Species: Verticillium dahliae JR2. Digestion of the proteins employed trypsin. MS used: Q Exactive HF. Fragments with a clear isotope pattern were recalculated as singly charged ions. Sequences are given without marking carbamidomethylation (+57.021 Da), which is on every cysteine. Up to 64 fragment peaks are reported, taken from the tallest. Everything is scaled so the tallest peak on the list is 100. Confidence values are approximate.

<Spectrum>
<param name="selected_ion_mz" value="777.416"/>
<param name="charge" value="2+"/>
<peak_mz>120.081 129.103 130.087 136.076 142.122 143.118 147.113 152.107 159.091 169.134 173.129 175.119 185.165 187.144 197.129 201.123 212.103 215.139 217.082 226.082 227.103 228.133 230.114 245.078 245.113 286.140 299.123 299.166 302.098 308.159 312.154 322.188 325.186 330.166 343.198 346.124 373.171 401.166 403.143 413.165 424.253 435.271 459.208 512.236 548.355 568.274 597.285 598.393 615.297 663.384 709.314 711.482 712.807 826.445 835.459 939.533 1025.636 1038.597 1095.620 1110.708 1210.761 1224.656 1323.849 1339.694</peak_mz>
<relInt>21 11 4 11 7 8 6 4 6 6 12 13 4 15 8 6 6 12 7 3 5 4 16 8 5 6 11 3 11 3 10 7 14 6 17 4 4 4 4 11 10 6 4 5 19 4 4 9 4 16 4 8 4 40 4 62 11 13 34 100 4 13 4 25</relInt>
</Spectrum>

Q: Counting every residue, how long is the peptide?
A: 13 residues.

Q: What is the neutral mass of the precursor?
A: 1552.817 Da, where the mass equals 2 times (m/z − 1.00728).

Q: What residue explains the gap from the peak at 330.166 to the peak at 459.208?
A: The gap comes to 129.042. The residue that fits is glutamate (E), residue mass 129.043.

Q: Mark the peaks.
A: 175.119 -> y1 +R, 322.188 -> y2 +F, 435.271 -> y3 +I, 548.355 -> y4 +I, 663.384 -> y5 +D, 826.445 -> y6 +Y, 939.533 -> y7 +L, 1038.597 -> y8 +V, 1095.620 -> y9 +G, 1224.656 -> y10 +E, 1339.694 -> y11 +D, 215.139 -> b2 +LT, 330.166 -> b3 +D, 459.208 -> b4 +E, 615.297 -> b6 +GV, 197.129 -> b2-H2O, 312.154 -> b3-H2O, 597.285 -> b6-H2O, 187.144 -> a2, 217.082 -> int TD, 245.078 -> int DE, 286.140 -> int EGV, 302.098 -> int DEG, 346.124 -> int TDE, 401.166 -> int DEGV, 403.143 -> int TDEG, 120.081 -> imm(F), 136.076 -> imm(Y)

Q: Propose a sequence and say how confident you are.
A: LTDEGVLYDIIFR
Chance of being right: 0.99